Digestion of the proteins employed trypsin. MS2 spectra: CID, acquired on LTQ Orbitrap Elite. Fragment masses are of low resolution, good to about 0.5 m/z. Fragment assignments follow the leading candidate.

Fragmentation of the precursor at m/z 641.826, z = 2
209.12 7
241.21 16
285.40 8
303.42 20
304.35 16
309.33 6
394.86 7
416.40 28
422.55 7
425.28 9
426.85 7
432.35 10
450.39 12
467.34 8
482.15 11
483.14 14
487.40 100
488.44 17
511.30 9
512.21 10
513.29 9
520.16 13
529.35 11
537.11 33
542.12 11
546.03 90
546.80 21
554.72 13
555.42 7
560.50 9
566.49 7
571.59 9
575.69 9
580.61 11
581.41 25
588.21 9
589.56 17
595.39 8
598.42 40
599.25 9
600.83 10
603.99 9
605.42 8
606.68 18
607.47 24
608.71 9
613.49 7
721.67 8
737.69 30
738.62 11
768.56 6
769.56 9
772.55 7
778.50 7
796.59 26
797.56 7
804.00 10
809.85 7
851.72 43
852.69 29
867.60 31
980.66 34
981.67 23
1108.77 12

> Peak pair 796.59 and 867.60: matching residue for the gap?
The distance between the peaks is 71.01, which fits the residue mass of alanine (A), 71.04.

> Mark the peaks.
mz,ion
416.40,y3
487.40,y4
737.69,y6
851.72,y7
598.42,y10²⁺
432.35,b4
796.59,b7
867.60,b8
607.47,y5-NH3
529.35,b5-NH3
778.50,b7-H2O
768.56,a7
303.42,y2 or b3
546.03,y9-H2O²⁺ or b10-H2O²⁺
980.66,y8 or b9
1108.77,y9 or b10
488.44,y4 iso1
738.62,y6 iso1
797.56,b7 iso1
852.69,y7 iso1

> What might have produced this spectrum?
1. SSQENLHALQR [confident, 99%]

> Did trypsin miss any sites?
Missed sites: 0.

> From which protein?
ATP-dependent helicase brm (brm, P25439), residues 133 to 143.

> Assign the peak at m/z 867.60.
The signal at m/z 867.60 corresponds to b8, namely the first 8 residues (SSQENLHA), charge 1+.

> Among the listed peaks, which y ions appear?
y3, y4, y6, y7 and y10.